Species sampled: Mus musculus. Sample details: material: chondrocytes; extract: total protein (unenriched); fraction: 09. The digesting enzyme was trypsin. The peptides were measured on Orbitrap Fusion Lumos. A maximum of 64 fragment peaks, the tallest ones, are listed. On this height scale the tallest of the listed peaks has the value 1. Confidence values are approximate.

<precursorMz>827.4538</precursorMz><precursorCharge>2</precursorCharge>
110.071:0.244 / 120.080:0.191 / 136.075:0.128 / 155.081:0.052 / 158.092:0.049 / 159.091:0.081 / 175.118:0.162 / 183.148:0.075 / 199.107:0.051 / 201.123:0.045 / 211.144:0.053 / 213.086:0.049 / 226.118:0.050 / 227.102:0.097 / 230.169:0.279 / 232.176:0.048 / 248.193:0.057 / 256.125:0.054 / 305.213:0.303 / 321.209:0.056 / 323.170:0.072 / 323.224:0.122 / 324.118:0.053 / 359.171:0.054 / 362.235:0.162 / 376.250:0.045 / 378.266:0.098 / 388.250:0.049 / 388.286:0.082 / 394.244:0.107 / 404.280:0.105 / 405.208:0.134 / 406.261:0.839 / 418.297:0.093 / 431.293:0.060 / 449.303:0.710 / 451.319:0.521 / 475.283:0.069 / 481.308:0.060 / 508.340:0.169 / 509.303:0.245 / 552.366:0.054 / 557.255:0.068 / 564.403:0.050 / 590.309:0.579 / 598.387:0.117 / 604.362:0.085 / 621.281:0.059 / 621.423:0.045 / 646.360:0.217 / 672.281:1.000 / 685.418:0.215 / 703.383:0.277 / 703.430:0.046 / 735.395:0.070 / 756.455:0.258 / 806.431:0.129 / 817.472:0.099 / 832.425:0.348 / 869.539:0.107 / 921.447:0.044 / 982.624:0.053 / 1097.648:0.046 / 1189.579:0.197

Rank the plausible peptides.
[+304.2071]-TC[+47.9847]DLLASFK[+304.2071], 0.90

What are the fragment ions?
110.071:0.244 unknown / 120.080:0.191 imm. F / 136.075:0.128 unknown / 155.081:0.052 unknown / 158.092:0.049 unknown / 159.091:0.081 unknown / 175.118:0.162 unknown / 183.148:0.075 unknown / 199.107:0.051 unknown / 201.123:0.045 unknown / 211.144:0.053 unknown / 213.086:0.049 unknown / 226.118:0.050 unknown / 227.102:0.097 unknown / 230.169:0.279 unknown / 232.176:0.048 unknown / 248.193:0.057 unknown / 256.125:0.054 unknown / 305.213:0.303 intact tag / 321.209:0.056 unknown / 323.170:0.072 unknown / 323.224:0.122 unknown / 324.118:0.053 unknown / 359.171:0.054 unknown / 362.235:0.162 unknown / 376.250:0.045 unknown / 378.266:0.098 a1 / 388.250:0.049 unknown / 388.286:0.082 unknown / 394.244:0.107 unknown / 404.280:0.105 unknown / 405.208:0.134 unknown / 406.261:0.839 b1 / 418.297:0.093 unknown / 431.293:0.060 unknown / 449.303:0.710 unknown / 451.319:0.521 y1 / 475.283:0.069 unknown / 481.308:0.060 unknown / 508.340:0.169 unknown / 509.303:0.245 unknown / 552.366:0.054 unknown / 557.255:0.068 b2 / 564.403:0.050 unknown / 590.309:0.579 unknown / 598.387:0.117 y2 / 604.362:0.085 unknown / 621.281:0.059 unknown / 621.423:0.045 unknown / 646.360:0.217 unknown / 672.281:1.000 b3 / 685.418:0.215 y3 / 703.383:0.277 unknown / 703.430:0.046 unknown / 735.395:0.070 unknown / 756.455:0.258 y4 / 806.431:0.129 unknown / 817.472:0.099 unknown / 832.425:0.348 unknown / 869.539:0.107 y5 / 921.447:0.044 unknown / 982.624:0.053 y6 / 1097.648:0.046 y7 / 1189.579:0.197 unknown